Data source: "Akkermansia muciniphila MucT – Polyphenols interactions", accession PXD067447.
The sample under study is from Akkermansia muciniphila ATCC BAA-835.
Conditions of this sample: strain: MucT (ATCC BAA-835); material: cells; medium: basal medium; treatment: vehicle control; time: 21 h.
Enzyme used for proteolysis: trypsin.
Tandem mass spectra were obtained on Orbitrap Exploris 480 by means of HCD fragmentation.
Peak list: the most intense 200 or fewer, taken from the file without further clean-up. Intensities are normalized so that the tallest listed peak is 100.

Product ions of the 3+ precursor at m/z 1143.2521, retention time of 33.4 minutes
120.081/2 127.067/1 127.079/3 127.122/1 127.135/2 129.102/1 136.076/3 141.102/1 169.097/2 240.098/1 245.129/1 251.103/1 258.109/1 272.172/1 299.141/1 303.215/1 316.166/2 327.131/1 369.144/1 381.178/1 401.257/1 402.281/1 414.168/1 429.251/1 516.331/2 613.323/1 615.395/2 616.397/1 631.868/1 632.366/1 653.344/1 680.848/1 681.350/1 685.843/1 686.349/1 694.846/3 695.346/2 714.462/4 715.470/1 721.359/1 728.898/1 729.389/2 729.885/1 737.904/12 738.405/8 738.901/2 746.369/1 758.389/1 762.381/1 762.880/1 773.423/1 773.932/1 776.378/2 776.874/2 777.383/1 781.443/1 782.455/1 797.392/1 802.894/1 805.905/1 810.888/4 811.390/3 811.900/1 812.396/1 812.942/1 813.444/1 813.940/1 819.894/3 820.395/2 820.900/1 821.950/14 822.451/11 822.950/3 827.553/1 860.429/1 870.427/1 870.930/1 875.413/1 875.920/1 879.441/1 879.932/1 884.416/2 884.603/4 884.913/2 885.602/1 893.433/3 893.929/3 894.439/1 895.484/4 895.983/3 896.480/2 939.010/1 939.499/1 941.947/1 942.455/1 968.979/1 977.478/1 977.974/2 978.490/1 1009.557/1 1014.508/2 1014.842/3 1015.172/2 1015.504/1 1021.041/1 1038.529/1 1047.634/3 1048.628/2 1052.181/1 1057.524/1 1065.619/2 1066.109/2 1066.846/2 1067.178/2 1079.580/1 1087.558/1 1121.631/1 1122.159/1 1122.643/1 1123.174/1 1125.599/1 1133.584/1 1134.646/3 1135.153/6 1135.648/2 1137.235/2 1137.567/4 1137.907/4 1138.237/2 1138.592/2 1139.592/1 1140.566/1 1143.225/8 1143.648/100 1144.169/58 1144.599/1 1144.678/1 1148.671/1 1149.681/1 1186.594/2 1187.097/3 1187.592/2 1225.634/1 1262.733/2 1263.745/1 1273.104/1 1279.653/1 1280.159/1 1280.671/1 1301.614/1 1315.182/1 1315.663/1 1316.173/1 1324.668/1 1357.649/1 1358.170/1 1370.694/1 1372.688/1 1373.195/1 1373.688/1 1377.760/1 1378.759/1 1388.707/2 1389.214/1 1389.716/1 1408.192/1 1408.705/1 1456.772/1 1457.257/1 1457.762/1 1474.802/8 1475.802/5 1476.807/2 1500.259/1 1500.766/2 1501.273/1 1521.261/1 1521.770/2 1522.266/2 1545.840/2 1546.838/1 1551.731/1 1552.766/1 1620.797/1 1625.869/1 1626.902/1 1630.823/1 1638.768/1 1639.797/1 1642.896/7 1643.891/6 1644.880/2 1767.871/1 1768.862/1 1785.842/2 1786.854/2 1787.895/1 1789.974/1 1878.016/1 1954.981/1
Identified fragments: 303.215 y2 +RK, 402.281 y3 +V, 516.331 y4 +N, 615.395 y5 +V, 714.462 y6 +V, 827.553 y7 +I, 1047.634 y9 +YG, 1148.671 y10 +T, 1262.733 y11 +N, 631.868 y11²⁺, 1377.760 y12 +D, 1474.802 y13 +P, 737.904 y13²⁺, 1545.840 y14 +A, 773.423 y14²⁺, 1642.896 y15 +P, 821.950 y15²⁺, 1789.974 y16 +F, 895.484 y16²⁺, 939.010 y17²⁺ +S, 1500.259 y26²⁺, 169.097 b2 +AP, 316.166 b3 +F, 429.251 b4 +I, 653.344 b6 +SH, 781.443 b7 +K, 1009.557 b9 +DI, 1138.592 b10 +E, 1225.634 b11 +S, 613.323 b11²⁺, 1388.707 b12 +Y, 694.846 b12²⁺, 1551.731 b13 +Y, 776.378 b13²⁺, 1638.768 b14 +S, 819.894 b14²⁺, 1785.842 b15 +F, 893.433 b15²⁺, 941.947 b16²⁺ +P, 977.478 b17²⁺ +A, 1357.649 b24²⁺, 129.102 y1-H2O, 1456.772 y13-H2O, 728.898 y13-H2O²⁺, 729.389 y13-NH3²⁺, 1625.869 y15-NH3, 812.942 y15-H2O²⁺, 813.444 y15-NH3²⁺, 1315.663 y23-NH3²⁺, 879.441 b8-NH3, 1370.694 b12-H2O, 685.843 b12-H2O²⁺, 1620.797 b14-H2O, 810.888 b14-H2O²⁺, 1767.871 b15-H2O, 884.416 b15-H2O²⁺, 884.913 b15-NH3²⁺, 968.979 b17-NH3²⁺, 141.102 a2, 401.257 a4, 1137.235 parent-H2O³⁺, 245.129 internal-PF, 251.103 internal-SY, 327.131 internal-PDN, 381.178 internal-PAPD, 414.168 internal-SYY, 120.081 imm(F), 136.076 imm(Y), 616.397 y5 M+1, 632.366 y11²⁺ M+1, 686.349 b12-H2O²⁺ M+1, 695.346 b12²⁺ M+1, 715.470 y6 M+1, 729.885 y13-NH3²⁺ M+1, 738.405 y13²⁺ M+1, 738.901 y13²⁺ M+2, 773.932 y14²⁺ M+1, 776.874 b13²⁺ M+1, 777.383 b13²⁺ M+2, 811.390 b14-H2O²⁺ M+1, 813.940 y15-NH3²⁺ M+1, 820.395 b14²⁺ M+1, 820.900 b14²⁺ M+2, 822.451 y15²⁺ M+1, 822.950 y15²⁺ M+2, 893.929 b15²⁺ M+1, 895.983 y16²⁺ M+1, 896.480 y16²⁺ M+2, 942.455 b16²⁺ M+1, 977.974 b17²⁺ M+1, 1137.567 parent-H2O³⁺ M+1, 1137.907 parent-H2O³⁺ M+2, 1138.237 parent-H2O³⁺ M+3, 1139.592 b10 M+1, 1149.681 y10 M+1, 1263.745 y11 M+1, 1316.173 y23-NH3²⁺ M+1, 1378.759 y12 M+1, 1389.716 b12 M+1, 1475.802 y13 M+1, 1476.807 y13 M+2, 1500.766 y26²⁺ M+1, 1501.273 y26²⁺ M+2, 1546.838 y14 M+1, 1643.891 y15 M+1, 1768.862 b15-H2O M+1, 1786.854 b15 M+1
Proposed peptide: APFISHKDIESYYSFPAPDNTYGIVVNVRK, probability 0.99
Modifications: none
Chemical formula: C159H235N39O46
Protein match: Uncharacterized protein (Amuc_0464, B2UNJ0)
Position in protein: 67-96
Species: Akkermansia muciniphila